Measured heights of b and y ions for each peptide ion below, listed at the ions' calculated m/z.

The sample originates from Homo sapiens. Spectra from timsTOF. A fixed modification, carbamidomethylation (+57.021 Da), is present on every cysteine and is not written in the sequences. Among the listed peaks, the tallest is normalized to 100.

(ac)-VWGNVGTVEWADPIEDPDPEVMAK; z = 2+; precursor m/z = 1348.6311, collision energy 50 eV
349.190 100 y3
385.187 72 b3
448.259 87 y4
499.230 38 b4
598.298 39 b5
655.320 64 b6
674.354 36 y6
756.367 45 b7
855.436 29 b8
886.434 87 y8
984.479 46 b9
1001.461 79 y9
1130.503 60 y10
1170.558 44 b10
1241.595 32 b11
1243.588 43 y11
1340.640 43 y12
1356.622 24 b12
1455.667 54 y13
1526.704 24 y14
1566.759 18 b14

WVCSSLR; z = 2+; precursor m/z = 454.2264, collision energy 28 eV
286.155 8 b2
288.203 9 y2
375.235 5 y3
446.186 7 b3
462.267 22 y4
533.218 3 b4
620.250 6 b5
622.298 100 y5
721.366 61 y6

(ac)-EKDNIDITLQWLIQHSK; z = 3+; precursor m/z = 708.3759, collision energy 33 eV
250.135 86 y4^2+
300.155 36 b2
363.219 100 y6^2+
371.204 18 y3
415.182 51 b3
499.262 48 y4
576.830 99 y9^2+
612.346 53 y5
642.309 53 b5
699.849 86 b11^2+
725.430 42 y6
757.336 48 b6
854.973 22 y14^2+
870.420 46 b7
911.510 35 y7
912.486 72 y15^2+
971.468 46 b8
1039.568 42 y8
1084.552 15 b9
1152.652 63 y9
1212.611 43 b10
1253.700 41 y10

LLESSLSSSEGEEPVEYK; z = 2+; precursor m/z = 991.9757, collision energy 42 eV
310.176 43 y2
356.218 23 b3
439.219 35 y3
443.250 42 b4
530.282 28 b5
538.287 21 y4
635.340 100 y5
643.366 56 b6
730.398 19 b7
764.383 23 y6
817.430 16 b8
893.425 14 y7
904.462 39 b9
950.447 32 y8
1033.505 26 b10
1079.489 8 y9
1090.526 14 b11
1166.521 45 y10
1219.569 44 b12
1253.553 40 y11
1340.585 29 y12
1348.611 25 b13
1453.669 16 y13
1544.733 17 b15
1627.733 14 y15
1673.775 12 b16

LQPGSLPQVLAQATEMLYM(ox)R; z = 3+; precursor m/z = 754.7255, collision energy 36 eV
242.150 57 b2
365.175 23 y5^2+
483.256 38 b5
485.218 70 y3
596.340 33 b6
598.302 56 y4
671.828 100 y11^2+
920.520 66 b9
959.432 68 y7
1011.013 65 y18^2+
1030.470 42 y8
1033.604 35 b10
1104.641 69 b11
1342.649 26 y11

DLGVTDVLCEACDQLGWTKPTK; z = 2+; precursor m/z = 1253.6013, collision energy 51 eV
345.213 100 y3
473.308 26 y4
601.283 15 b6
700.351 21 b7
760.435 37 y6
813.435 32 b8
817.457 22 y7
1333.657 24 y11